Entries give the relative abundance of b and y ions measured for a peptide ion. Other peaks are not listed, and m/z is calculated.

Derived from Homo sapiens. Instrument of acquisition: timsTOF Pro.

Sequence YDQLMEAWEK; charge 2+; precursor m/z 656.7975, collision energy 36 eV
279.098 = 0.69 (b(2)), 407.156 = 1.00 (b(3)), 462.235 = 0.94 (y(3)), 533.272 = 0.78 (y(4)), 662.314 = 0.83 (y(5)), 793.355 = 0.73 (y(6))
906.439 = 0.59 (y(7)), 1034.498 = 0.42 (y(8)), 1149.525 = 0.46 (y(9))

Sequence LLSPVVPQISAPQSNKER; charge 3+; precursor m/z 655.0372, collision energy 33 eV
304.162 = 0.48 (y(2)), 381.199 = 0.50 (y(6)^2), 429.725 = 0.87 (y(7)^2), 546.299 = 0.41 (y(4)), 565.302 = 0.66 (y(10)^2), 609.397 = 0.46 (b(6))
633.331 = 0.50 (y(5)), 677.857 = 1.00 (y(12)^2), 727.392 = 0.43 (y(13)^2), 834.508 = 0.19 (b(8)), 858.443 = 0.46 (y(7)), 868.968 = 0.88 (y(16)^2)
929.480 = 0.39 (y(8)), 1016.512 = 0.45 (y(9)), 1129.596 = 0.30 (y(10)), 1354.707 = 0.31 (y(12))

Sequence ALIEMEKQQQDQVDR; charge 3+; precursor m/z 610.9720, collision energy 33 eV
290.146 = 0.50 (y(2)), 389.214 = 0.52 (y(3)), 427.255 = 1.00 (b(4)), 517.273 = 0.41 (y(4)), 572.789 = 0.68 (y(9)^2), 632.300 = 0.87 (y(5))
637.310 = 0.57 (y(10)^2), 702.830 = 0.80 (y(11)^2), 760.358 = 0.47 (y(6)), 767.352 = 0.62 (y(12)^2), 823.894 = 0.76 (y(13)^2), 888.417 = 0.36 (y(7))
943.492 = 0.52 (b(8)), 1016.476 = 0.50 (y(8)), 1144.571 = 0.35 (y(9)), 1273.613 = 0.45 (y(10))

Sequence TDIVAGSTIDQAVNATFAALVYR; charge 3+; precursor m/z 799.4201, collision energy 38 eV
330.166 = 0.88 (b(3)), 621.372 = 0.61 (y(5)), 692.409 = 0.99 (y(6)), 839.477 = 0.80 (y(7)), 858.457 = 0.47 (b(9)), 940.525 = 0.28 (y(8))
1224.674 = 1.00 (y(11))

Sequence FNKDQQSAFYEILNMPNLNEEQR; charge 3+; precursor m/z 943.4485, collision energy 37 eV
262.119 = 0.01 (b(2)), 303.178 = 0.09 (y(2)), 390.214 = 0.03 (b(3)), 424.698 = 0.02 (b(7)^2), 432.220 = 0.05 (y(3)), 451.720 = 0.02 (y(7)^2)
460.217 = 0.02 (b(8)^2), 500.246 = 0.36 (y(8)^2), 505.241 = 0.03 (b(4)), 533.751 = 0.04 (b(9)^2), 561.263 = 0.05 (y(4)), 565.767 = 0.13 (y(9)^2)
615.283 = 0.05 (b(10)^2), 622.788 = 0.05 (y(10)^2), 633.299 = 0.02 (b(5)), 675.306 = 0.12 (y(5)), 679.330 = 0.07 (y(11)^2), 679.804 = 0.24 (b(11)^2)
735.872 = 0.05 (y(12)^2), 736.346 = 0.18 (b(12)^2), 761.358 = 0.10 (b(6)), 788.390 = 0.05 (y(6)), 792.888 = 0.17 (b(13)^2), 800.393 = 0.02 (y(13)^2)
848.390 = 0.02 (b(7)), 849.910 = 0.17 (b(14)^2), 881.925 = 0.04 (y(14)^2), 902.433 = 0.10 (y(7)), 915.430 = 0.28 (b(15)^2), 919.427 = 0.10 (b(8))
955.459 = 0.02 (y(15)^2), 963.956 = 0.01 (b(16)^2), 990.978 = 0.03 (y(16)^2), 999.485 = 1.00 (y(8)), 1020.978 = 0.01 (b(17)^2), 1034.494 = 0.02 (y(17)^2)
1066.495 = 0.08 (b(9)), 1077.520 = 0.02 (b(18)^2), 1098.523 = 0.02 (y(18)^2), 1130.526 = 0.13 (y(9)), 1134.541 = 0.02 (b(19)^2), 1162.552 = 0.02 (y(19)^2)
1199.063 = 0.03 (b(20)^2), 1229.559 = 0.03 (b(10)), 1244.569 = 0.21 (y(10)), 1263.584 = 0.01 (b(21)^2), 1284.113 = 0.01 (y(21)^2), 1327.613 = 0.01 (b(22)^2)
1341.135 = 0.02 (y(22)^2), 1357.653 = 0.05 (y(11)), 1358.601 = 0.01 (b(11)), 1470.737 = 0.01 (y(12)), 1471.685 = 0.05 (b(12)), 1584.769 = 0.01 (b(13))
1599.780 = 0.01 (y(13)), 1698.812 = 0.01 (b(14))

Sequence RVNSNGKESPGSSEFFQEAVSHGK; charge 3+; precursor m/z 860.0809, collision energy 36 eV
341.193 = 0.75 (y(3)), 428.220 = 0.43 (y(8)^2), 527.294 = 0.36 (y(5)), 803.878 = 1.00 (y(15)^2), 1026.474 = 0.62 (b(19)^2), 1076.009 = 0.75 (b(20)^2)

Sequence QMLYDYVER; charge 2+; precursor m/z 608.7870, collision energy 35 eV
373.190 = 0.40 (b(3)), 403.230 = 0.51 (y(3)), 566.293 = 0.57 (y(4)), 681.320 = 1.00 (y(5)), 844.384 = 0.77 (y(6)), 957.468 = 0.37 (y(7))
1088.508 = 0.59 (y(8))

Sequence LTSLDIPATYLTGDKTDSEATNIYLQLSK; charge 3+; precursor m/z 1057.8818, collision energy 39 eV
475.287 = 1.00 (y(4)), 530.282 = 0.46 (b(5)), 643.366 = 0.61 (b(6)), 683.864 = 0.71 (y(12)^2), 912.504 = 0.59 (b(9)), 1049.039 = 0.52 (y(19)^2)
1265.140 = 0.95 (y(23)^2), 1379.195 = 0.52 (y(25)^2)

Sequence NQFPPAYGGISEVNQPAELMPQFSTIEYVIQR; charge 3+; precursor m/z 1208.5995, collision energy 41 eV
390.177 = 1.00 (b(3)), 416.262 = 0.63 (y(3)), 515.330 = 0.71 (y(4)), 655.320 = 0.60 (b(6)), 678.393 = 0.87 (y(5)), 740.893 = 0.94 (y(12)^2)
818.383 = 0.43 (b(7)), 862.956 = 0.61 (y(14)^2), 1011.522 = 0.75 (y(17)^2), 1045.510 = 0.38 (b(10)), 1132.573 = 0.41 (y(19)^2), 1403.708 = 0.74 (y(25)^2)
1480.779 = 0.29 (y(12))